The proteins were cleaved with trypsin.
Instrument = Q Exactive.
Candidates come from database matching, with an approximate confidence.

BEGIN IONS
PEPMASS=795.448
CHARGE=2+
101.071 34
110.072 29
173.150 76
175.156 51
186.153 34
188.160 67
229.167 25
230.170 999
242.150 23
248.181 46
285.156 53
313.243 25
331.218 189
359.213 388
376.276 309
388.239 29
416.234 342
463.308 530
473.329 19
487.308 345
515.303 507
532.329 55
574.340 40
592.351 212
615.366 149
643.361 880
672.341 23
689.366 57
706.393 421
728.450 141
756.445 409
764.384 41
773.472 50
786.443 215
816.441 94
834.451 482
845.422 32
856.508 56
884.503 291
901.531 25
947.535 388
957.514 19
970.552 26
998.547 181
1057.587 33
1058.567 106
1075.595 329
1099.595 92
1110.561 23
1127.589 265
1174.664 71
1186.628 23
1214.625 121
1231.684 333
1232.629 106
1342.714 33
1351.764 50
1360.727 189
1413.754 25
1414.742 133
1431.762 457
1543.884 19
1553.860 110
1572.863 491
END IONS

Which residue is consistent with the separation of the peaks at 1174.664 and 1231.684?
They sit 57.020 apart, and that matches glycine (G) (residue mass 57.021).

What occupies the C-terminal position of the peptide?
Lysine, symbol K.

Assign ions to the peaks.
376.276 y1 +K[TMT6plex], 463.308 y2 +S, 592.351 y3 +E, 706.393 y4 +N, 834.451 y5 +Q, 947.535 y6 +I, 1075.595 y7 +Q, 1174.664 y8 +V, 1231.684 y9 +G, 359.213 b1 +[TMT6plex]-E, 416.234 b2 +G, 515.303 b3 +V, 643.361 b4 +Q, 756.445 b5 +I, 884.503 b6 +Q, 998.547 b7 +N, 1127.589 b8 +E, 1214.625 b9 +S, 574.340 y3-18, 689.366 y4-17, 816.441 y5-18, 1057.587 y7-18, 1058.567 y7-17, 1110.561 b8-17, 331.218 a1, 388.239 a2, 487.308 a3, 615.366 a4, 728.450 a5, 856.508 a6, 970.552 a7, 1099.595 a8, 1186.628 a9, 786.443 parent-18^2, 242.150 internal-QI, 285.156 internal-GVQ, 101.071 immonium Q, 230.170 cleaved tag

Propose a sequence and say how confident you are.
  [TMT6plex]-EGVQIQNESK[TMT6plex] (confidence 99%)